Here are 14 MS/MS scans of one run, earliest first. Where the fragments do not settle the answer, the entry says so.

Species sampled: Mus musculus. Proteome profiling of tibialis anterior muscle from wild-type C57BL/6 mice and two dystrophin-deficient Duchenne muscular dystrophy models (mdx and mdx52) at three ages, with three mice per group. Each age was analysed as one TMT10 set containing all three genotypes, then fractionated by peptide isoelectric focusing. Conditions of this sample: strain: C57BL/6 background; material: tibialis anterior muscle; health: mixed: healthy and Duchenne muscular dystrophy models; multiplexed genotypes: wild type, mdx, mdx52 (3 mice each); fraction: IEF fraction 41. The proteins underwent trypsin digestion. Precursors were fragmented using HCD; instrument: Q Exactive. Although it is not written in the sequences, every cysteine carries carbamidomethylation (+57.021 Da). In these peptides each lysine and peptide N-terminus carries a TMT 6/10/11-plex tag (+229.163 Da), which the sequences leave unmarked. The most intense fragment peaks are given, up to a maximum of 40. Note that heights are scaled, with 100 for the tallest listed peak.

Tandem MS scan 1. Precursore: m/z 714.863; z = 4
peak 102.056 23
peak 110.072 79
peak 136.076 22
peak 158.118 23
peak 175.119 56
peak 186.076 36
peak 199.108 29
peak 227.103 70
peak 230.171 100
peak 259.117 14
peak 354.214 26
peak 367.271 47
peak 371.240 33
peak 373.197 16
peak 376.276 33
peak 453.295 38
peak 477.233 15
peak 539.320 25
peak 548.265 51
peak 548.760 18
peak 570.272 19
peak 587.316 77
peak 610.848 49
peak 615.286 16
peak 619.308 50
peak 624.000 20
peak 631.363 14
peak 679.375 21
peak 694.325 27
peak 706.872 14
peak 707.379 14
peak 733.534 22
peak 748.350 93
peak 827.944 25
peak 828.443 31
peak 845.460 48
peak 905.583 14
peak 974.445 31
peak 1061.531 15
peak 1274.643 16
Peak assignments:
- 102.056: immonium E
- 110.072: immonium H
- 199.108: int. EP-CO
- 227.103: int. EP
- 230.171: tag ion
- 367.271: y2 2+
- 376.276: y1
- 453.295: y4 2+
- 477.233: b2
- 539.320: y6 2+
- 548.265: b3
- 610.848: y7 2+
- 619.308: b4
- 679.375: y8 2+
- 733.534: y2
- 748.350: b5
- 827.944: y11 2+
- 828.443: y11 2+ M+1
- 905.583: y4
- 974.445: b7
Candidate: SCAAEPEVEPEAHE[+14.0157]GDGDKK
Reliability: 85%
Molecular formula: C112[13C]12H197N28[15N]3O43S
Cleavages seen: 12 of 19
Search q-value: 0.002
Source protein: Hepatoma-derived growth factor (Hdgf, P51859)

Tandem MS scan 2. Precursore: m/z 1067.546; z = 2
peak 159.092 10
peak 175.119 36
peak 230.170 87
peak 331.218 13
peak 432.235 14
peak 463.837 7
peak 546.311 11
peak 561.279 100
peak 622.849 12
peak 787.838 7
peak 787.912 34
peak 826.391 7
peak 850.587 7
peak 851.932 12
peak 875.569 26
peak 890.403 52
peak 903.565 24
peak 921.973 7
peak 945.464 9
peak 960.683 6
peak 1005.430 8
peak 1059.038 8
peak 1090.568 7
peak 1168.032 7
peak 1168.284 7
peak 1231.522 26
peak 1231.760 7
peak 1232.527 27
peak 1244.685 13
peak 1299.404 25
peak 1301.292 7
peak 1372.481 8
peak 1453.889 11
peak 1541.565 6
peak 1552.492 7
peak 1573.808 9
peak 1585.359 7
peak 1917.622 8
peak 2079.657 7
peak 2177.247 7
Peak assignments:
- 159.092: immonium W
- 175.119: y1
- 230.170: tag ion
- 331.218: b1
- 432.235: y3
- 546.311: b3
- 561.279: y4
- 622.849: b7 2+
- 851.932: b11 2+
- 875.569: a4
- 890.403: y7
- 903.565: b4
- 1005.430: y8
- 1059.038: precursor-NH3 2+
- 1231.522: y10
- 1232.527: y10 M+1
- 1244.685: b7
- 1573.808: b10
Candidate: TQSKPEDE[+14.0157]ADEWAR
Reliability: 75%
Next best: TQSKPEDEAD[+14.0157]EWAR [15%]
Source protein: LIM domain-binding protein 3 (Ldb3, Q9JKS4)

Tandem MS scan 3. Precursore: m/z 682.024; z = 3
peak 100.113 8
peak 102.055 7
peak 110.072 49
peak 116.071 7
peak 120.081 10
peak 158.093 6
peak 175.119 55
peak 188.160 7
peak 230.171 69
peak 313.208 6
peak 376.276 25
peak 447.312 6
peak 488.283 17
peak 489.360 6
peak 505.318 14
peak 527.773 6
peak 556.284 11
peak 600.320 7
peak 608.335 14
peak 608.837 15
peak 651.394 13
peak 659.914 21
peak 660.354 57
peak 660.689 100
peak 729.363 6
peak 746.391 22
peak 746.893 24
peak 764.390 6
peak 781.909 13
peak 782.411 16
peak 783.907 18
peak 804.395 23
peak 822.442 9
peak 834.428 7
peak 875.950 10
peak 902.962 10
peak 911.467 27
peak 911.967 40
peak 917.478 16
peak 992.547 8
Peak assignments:
- 102.055: immonium E
- 120.081: immonium F
- 158.093: y1-NH3
- 175.119: y1
- 230.171: tag ion
- 488.283: y4
- 556.284: y12 3+
- 600.320: b4-CH4SO
- 660.354: precursor-CH4SO 3+
- 660.689: precursor-CH4SO 3+ M+1
- 729.363: b5-CH4SO
- 746.391: y6-H2O
- 764.390: y6
Candidate: M[+15.9949]TGEEKEFEAIER selected as M+1
Reliability: 70%

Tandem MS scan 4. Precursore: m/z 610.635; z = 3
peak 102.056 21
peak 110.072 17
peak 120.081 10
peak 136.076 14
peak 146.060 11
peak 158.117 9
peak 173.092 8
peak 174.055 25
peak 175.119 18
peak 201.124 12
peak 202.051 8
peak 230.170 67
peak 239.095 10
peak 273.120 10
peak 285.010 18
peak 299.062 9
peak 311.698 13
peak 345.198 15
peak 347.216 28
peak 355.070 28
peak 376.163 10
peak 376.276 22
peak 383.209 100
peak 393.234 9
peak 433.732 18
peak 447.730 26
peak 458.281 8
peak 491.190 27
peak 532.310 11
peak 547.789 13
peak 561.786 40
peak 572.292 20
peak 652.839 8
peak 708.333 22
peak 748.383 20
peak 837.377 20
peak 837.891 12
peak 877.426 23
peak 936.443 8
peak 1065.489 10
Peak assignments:
- 102.056: immonium E
- 136.076: immonium Y
- 201.124: int. VT
- 230.170: tag ion
- 273.120: y2-NH3
- 383.209: b4 2+
- 393.234: b1
- 447.730: b5 2+
- 491.190: y3-NH3
- 532.310: b2-NH3
- 561.786: b7 2+
- 652.839: b9-H2O 2+
- 708.333: y5
- 748.383: b4-NH3
- 837.377: y6
- 877.426: b5-NH3
- 936.443: y7
- 1065.489: y8
Candidate: YRTDEVEVTW[+31.9898]RD
Reliability: 40%

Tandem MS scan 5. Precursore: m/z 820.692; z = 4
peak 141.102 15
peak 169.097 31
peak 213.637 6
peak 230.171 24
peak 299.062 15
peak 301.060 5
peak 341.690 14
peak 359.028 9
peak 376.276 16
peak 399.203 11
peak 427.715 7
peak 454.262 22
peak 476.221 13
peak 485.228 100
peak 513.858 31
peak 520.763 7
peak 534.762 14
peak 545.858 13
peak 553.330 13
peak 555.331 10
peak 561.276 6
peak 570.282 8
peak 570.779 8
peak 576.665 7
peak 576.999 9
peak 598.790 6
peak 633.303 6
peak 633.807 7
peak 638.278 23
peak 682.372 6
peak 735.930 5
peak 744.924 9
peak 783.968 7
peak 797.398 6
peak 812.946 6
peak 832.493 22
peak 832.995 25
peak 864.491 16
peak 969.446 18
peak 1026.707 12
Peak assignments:
- 141.102: int. PA-CO
- 169.097: int. PA
- 230.171: tag ion
- 341.690: b4 2+
- 376.276: y1
- 399.203: b5 2+
- 427.715: b6 2+
- 454.262: b2
- 476.221: b7-H2O 2+
- 485.228: b7 2+
- 513.858: y5-CH4SO 2+
- 534.762: b8 2+
- 545.858: y5 2+
- 553.330: b3
- 561.276: b9-H2O 2+
- 570.282: b9 2+
- 570.779: b9 2+ M+1
- 576.665: y11 3+
- 576.999: y11 3+ M+1
- 598.790: b10 2+
- 633.303: b11-H2O 2+
- 633.807: b11-H2O 2+ M+1
- 638.278: int. PPAEQD
- 682.372: b4
- 797.398: b5
- 832.493: y11-CH4SO 2+
- 832.995: y11-CH4SO 2+ M+1
- 864.491: y11 2+
- 969.446: b7
- 1026.707: y5-CH4SO
Candidate: SHVEDGDVAGSPAVPPAEQDPM[+15.9949]KLK selected as M+2
Reliability: 90%
Next best: SHVEDGDVAGSPAVPPAEQDP[+15.9949]MKLK selected as M+2 [5%]
Molecular formula: C134[13C]12H236N33[15N]3O46S
Cleavages seen: 12 of 24
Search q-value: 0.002
Source protein: Ribosome-binding protein 1 (Rrbp1, Q99PL5)

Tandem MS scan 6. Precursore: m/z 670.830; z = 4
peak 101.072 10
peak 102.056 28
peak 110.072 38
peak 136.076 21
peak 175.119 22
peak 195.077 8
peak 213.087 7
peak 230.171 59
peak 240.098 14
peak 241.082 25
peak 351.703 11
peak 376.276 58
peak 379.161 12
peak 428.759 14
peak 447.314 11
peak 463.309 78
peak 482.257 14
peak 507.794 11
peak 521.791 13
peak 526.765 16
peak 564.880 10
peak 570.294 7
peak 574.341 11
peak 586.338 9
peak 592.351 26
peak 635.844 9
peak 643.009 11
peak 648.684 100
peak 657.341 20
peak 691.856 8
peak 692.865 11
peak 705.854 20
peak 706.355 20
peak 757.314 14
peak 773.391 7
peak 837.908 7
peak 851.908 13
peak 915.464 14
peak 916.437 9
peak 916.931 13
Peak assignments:
- 101.072: immonium Q
- 102.056: immonium E
- 110.072: immonium H
- 136.076: immonium Y
- 230.171: tag ion
- 351.703: y4-H2O 2+
- 376.276: y1
- 379.161: b4 2+
- 463.309: y2
- 482.257: b2
- 570.294: b7 2+
- 574.341: y3-H2O
- 592.351: y3
- 705.854: b9 2+
- 706.355: b9 2+ M+1
- 757.314: b4
- 851.908: b11 2+
- 916.437: b12 2+
- 916.931: b12 2+ M+1
Candidate: HDCDLLRE[+14.0157]QYEEEQESK
Reliability: 85%
Molecular formula: C107[13C]8H180N28[15N]2O41S
Cleavages seen: 9 of 16
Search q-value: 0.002
Source protein: Myosin-2 (Myh2, G3UW82)

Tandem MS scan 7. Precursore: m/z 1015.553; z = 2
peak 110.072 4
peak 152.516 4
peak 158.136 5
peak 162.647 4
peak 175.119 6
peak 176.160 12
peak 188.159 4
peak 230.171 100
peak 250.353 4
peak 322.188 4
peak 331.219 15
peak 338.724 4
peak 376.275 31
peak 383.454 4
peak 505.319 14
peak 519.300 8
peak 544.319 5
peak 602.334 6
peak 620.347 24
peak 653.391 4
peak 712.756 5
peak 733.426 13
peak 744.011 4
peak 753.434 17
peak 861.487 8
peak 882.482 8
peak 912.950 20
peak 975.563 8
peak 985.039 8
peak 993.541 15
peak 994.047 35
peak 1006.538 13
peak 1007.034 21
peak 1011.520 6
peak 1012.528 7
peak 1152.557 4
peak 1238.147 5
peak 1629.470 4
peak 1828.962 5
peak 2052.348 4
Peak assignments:
- 230.171: tag ion
- 331.219: b1
- 376.275: y1
- 505.319: y2
- 519.300: b3
- 602.334: b4-H2O
- 620.347: b4
- 733.426: b5
- 753.434: y4
- 861.487: b6
- 882.482: y5
- 1011.520: y6
- 1012.528: y6 M+1
Candidate: TTSTLQREETFEK selected as M+2
Reliability: 85%
Next best: TTSTLQ[+0.9840]REETFEK selected as M+1 [5%]
Molecular formula: C82[13C]8H148N20[15N]2O30
Cleavages seen: 10 of 12
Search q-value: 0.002
Source protein: Myomesin-1 (Myom1, Q62234)

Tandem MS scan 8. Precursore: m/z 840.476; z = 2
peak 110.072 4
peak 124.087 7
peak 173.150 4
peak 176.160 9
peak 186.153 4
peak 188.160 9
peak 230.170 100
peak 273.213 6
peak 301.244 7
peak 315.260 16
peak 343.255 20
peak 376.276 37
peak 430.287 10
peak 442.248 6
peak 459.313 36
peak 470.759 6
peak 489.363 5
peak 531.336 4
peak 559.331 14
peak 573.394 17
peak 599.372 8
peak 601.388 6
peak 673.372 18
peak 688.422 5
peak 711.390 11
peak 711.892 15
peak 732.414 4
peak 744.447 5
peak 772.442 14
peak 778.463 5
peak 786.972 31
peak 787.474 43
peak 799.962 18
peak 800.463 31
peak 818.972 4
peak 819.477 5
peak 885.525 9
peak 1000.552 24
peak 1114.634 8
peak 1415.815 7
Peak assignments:
- 230.170: tag ion
- 315.260: a1
- 343.255: b1
- 376.276: y1
- 430.287: b2
- 459.313: y2-CH4SO
- 531.336: a3
- 559.331: b3
- 673.372: b4
- 744.447: a5
- 772.442: b5
- 885.525: b6
- 1000.552: b7
Candidate: LSENVIDRM[+15.9949]K selected as M+1
Reliability: 90%
Molecular formula: C66[13C]8H129N17[15N]2O22S
Cleavages seen: 8 of 9
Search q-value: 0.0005
Source protein: MICOS complex subunit Mic19 (Chchd3, Q9CRB9)

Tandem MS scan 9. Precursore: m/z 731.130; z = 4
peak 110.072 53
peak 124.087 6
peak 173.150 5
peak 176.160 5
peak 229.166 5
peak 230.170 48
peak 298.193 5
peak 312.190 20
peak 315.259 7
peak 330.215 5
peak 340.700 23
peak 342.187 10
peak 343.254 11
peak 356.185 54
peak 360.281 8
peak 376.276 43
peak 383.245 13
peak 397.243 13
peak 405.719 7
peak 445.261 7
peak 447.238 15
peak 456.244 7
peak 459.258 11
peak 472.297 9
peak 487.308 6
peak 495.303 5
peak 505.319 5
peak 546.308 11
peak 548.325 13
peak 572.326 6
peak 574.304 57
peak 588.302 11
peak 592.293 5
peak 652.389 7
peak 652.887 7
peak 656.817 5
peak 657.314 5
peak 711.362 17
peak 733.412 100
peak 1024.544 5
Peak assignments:
- 110.072: immonium H
- 230.170: tag ion
- 356.185: b5 2+
- 376.276: y1
- 405.719: b6 2+
- 445.261: b3
- 447.238: b7-H2O 2+
- 456.244: b7 2+
- 546.308: a4
- 548.325: y3
- 574.304: b4
- 592.293: b9 2+
- 656.817: b10 2+
- 657.314: b10 2+ M+1
- 711.362: b5
- 733.412: int. LM[+15.9949]KD
Candidate: ASGEHVTE[+14.0157]EEIESLM[+15.9949]KDGDK
Reliability: 20%
Next best: ASGEHVTEE[+14.0157]EIESLM[+15.9949]KDGDK [15%]

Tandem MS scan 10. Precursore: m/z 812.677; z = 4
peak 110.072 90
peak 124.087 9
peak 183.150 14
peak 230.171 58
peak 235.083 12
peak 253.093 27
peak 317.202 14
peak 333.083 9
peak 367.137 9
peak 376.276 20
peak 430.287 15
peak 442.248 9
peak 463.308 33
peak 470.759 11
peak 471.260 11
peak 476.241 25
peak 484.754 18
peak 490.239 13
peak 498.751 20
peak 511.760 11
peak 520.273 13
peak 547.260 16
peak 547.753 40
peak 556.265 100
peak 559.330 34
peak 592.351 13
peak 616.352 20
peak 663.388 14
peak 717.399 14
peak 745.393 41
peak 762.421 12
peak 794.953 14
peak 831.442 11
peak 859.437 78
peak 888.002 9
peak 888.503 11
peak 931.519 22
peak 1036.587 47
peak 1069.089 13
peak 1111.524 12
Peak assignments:
- 110.072: immonium H
- 230.171: tag ion
- 253.093: int. HD
- 317.202: b1
- 367.137: int. NHD
- 376.276: y1
- 430.287: b2
- 463.308: y2
- 490.239: b7-NH3 2+
- 498.751: b7 2+
- 547.260: b8-H2O 2+
- 547.753: b8-NH3 2+
- 556.265: b8 2+
- 559.330: b3
- 592.351: y3
- 616.352: b4
- 663.388: y4
- 717.399: a5
- 745.393: b5
- 831.442: a6
- 859.437: b6
- 1111.524: b8
Candidate: SLEGENHDPLSSVVKEEQM[+15.9949]AESK selected as M+1
Reliability: 85%
Next best: SLEGENHDP[+15.9949]LSSVVKEEQMAESK selected as M+1 [10%]
Molecular formula: C129[13C]12H231N32[15N]3O49S
Cleavages seen: 12 of 22
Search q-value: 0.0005
Source protein: Nestin (Nes, Q6P5H2)

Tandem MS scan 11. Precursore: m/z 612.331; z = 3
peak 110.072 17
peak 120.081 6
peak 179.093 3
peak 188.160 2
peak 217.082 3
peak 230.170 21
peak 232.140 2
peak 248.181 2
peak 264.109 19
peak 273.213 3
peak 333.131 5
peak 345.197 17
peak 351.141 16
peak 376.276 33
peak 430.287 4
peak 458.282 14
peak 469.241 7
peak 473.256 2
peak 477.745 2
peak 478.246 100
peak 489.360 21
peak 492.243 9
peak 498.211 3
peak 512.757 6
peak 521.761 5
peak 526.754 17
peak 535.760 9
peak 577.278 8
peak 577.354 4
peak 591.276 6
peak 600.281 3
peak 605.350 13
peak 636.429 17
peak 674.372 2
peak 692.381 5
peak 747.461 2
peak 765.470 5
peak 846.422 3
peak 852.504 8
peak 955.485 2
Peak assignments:
- 110.072: immonium H
- 120.081: immonium F
- 217.082: int. SE
- 230.170: tag ion
- 345.197: b1
- 376.276: y1
- 430.287: a2
- 458.282: b2
- 489.360: y2
- 492.243: b7 2+
- 526.754: b8-H2O 2+
- 535.760: b8 2+
- 577.354: a3
- 591.276: b9-H2O 2+
- 600.281: b9 2+
- 605.350: b3
- 636.429: y3
- 674.372: b4-H2O
- 692.381: b4
- 747.461: y4-H2O
- 765.470: y4
- 846.422: b6
- 852.504: y5
Candidate: DLFSD[-18.0106]GHSEFLK
Reliability: 85%
Molecular formula: C79[13C]8H129N17[15N]2O24
Cleavages seen: 10 of 11
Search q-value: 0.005
Source protein: Protein disulfide-isomerase A3 (Pdia3, P27773)

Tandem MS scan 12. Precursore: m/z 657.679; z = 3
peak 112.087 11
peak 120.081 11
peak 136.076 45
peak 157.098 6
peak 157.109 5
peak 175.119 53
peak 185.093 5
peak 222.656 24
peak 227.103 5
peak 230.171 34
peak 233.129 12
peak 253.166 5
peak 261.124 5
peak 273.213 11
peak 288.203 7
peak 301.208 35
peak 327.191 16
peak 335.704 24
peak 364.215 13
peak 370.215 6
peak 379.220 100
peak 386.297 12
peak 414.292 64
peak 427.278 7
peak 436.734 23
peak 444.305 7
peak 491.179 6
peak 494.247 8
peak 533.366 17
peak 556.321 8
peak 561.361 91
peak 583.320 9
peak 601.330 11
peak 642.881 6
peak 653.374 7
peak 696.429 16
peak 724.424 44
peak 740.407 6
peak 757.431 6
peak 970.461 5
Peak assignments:
- 112.087: immonium R-NH3
- 120.081: immonium F
- 136.076: immonium Y
- 157.098: int. SP-CO
- 157.109: y1-H2O
- 175.119: y1
- 185.093: int. SP
- 222.656: y3 2+
- 227.103: int. PE
- 230.171: tag ion
- 233.129: int. YP-CO
- 261.124: int. YP
- 273.213: a1
- 301.208: b1
- 327.191: y5-NH3 2+
- 335.704: y5 2+
- 370.215: y6-H2O 2+
- 379.220: y6 2+
- 386.297: a2
- 414.292: b2
- 427.278: y3-NH3
- 436.734: y7 2+
- 444.305: y3
- 491.179: int. PYN[+0.9840]D
- 494.247: y8 2+
- 533.366: a3
- 556.321: y4-NH3
- 561.361: b3
- 653.374: y5-NH3
- 696.429: a4
- 724.424: b4
- 740.407: y6-NH3
- 757.431: y6
- 970.461: y8-NH3
Candidate: ALFYPYN[+0.9840]DSPELRR
Reliability: 99%
Molecular formula: C88[13C]4H136N21[15N]O26
Cleavages seen: 10 of 13
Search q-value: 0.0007

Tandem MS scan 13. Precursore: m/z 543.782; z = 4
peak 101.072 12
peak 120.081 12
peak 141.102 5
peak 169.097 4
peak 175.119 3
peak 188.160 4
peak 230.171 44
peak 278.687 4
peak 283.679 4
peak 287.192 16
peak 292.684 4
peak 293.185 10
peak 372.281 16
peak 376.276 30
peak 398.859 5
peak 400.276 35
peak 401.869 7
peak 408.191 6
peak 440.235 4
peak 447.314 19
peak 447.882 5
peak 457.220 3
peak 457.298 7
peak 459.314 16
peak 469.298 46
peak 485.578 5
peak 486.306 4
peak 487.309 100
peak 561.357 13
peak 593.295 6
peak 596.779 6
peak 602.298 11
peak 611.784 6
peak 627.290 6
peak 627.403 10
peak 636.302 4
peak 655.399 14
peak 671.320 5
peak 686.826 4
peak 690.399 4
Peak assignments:
- 101.072: immonium Q
- 120.081: immonium F
- 141.102: int. PA-CO
- 169.097: int. PA
- 230.171: tag ion
- 287.192: b1
- 372.281: a2
- 376.276: y1
- 400.276: b2
- 447.314: y2
- 459.314: a3
- 469.298: b3-H2O
- 487.309: b3
- 561.357: y3
- 593.295: y8-H2O 2+
- 602.298: y8 2+
- 627.403: a5
- 655.399: b5
Candidate: GLSPAQADSQFLENAK with a calcium ion in place of two protons (+37.947 Da); the site is not settled
Reliability: 90%
Source protein: Band 4.1-like protein 2 (Epb41l2, O70318)

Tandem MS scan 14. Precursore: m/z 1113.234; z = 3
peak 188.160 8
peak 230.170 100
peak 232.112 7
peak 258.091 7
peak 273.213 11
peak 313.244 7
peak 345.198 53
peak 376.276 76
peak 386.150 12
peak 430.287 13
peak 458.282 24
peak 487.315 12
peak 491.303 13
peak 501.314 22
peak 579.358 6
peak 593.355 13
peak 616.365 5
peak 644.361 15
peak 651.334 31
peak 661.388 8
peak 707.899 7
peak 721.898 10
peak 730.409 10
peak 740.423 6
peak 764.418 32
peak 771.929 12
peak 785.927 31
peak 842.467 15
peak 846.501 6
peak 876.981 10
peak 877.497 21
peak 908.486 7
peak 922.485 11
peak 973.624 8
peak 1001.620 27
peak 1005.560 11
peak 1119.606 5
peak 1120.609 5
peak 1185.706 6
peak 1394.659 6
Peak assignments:
- 230.170: tag ion
- 258.091: int. PC
- 345.198: b1
- 376.276: y1
- 386.150: int. PCQ
- 430.287: a2
- 458.282: b2
- 491.303: y2
- 501.314: b4 2+
- 593.355: b6 2+
- 616.365: a3
- 644.361: b3
- 651.334: y3
- 721.898: b8 2+
- 764.418: y4
- 785.927: b9 2+
- 842.467: b10 2+
- 877.497: y5
- 922.485: b11 2+
- 973.624: a4
- 1001.620: b4
- 1005.560: y7
- 1119.606: y8
- 1120.609: y8 M+1
- 1185.706: b6
- 1394.659: y10
Candidate: DIWKPSPCQICVCDNGAILCDK selected as M+1
Reliability: 99%
Molecular formula: C135[13C]12H237N34[15N]3O42S4
Cleavages seen: 17 of 21
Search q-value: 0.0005
Source protein: Collagen alpha-2(V) chain (Col5a2, Q3U962)